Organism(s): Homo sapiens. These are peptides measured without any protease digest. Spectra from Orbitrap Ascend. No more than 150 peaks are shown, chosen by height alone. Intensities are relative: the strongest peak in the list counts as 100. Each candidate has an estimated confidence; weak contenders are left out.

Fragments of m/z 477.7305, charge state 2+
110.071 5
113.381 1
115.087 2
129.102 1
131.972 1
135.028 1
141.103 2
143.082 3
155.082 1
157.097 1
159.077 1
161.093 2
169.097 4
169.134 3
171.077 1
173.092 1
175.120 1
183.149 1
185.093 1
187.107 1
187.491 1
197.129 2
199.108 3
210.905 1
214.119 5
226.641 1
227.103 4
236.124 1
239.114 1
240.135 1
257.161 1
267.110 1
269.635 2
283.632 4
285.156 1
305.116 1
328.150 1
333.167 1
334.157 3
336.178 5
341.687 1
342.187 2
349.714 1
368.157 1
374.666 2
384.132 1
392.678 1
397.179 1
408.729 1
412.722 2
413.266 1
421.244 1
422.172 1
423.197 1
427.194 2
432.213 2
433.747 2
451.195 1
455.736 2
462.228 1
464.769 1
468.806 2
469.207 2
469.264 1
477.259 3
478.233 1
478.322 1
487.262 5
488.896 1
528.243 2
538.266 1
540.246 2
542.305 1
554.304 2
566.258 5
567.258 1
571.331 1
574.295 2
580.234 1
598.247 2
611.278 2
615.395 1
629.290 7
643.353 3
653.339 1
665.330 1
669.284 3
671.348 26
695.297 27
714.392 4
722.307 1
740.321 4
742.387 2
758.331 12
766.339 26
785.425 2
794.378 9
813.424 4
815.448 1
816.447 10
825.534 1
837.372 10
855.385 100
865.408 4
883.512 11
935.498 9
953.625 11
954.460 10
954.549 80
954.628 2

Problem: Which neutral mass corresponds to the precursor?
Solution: The expression (m/z − 1.00728) × 2 evaluates to 953.446 Da.

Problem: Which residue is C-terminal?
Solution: A = alanine.

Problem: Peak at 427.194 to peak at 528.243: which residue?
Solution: The residue matching the gap of 101.049 is threonine (T), residue mass 101.048.

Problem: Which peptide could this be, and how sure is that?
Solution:
  VPETTHEAA 99%

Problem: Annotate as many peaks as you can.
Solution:
110.071: imm H
143.082: y2-H2O
161.093: y2
169.134: a2
197.129: b2
328.150: internal PET
333.167: b6^2+
368.157: internal THE
427.194: y4
469.207: internal ETTH
528.243: y5
566.258: internal PETTH
567.258: internal PETTH isotope
611.278: y6-H2O
629.290: y6
665.330: b6
695.297: internal PETTHE
740.321: y7-H2O
758.331: y7
837.372: y8-H2O
855.385: y8
865.408: b8
954.460: precursor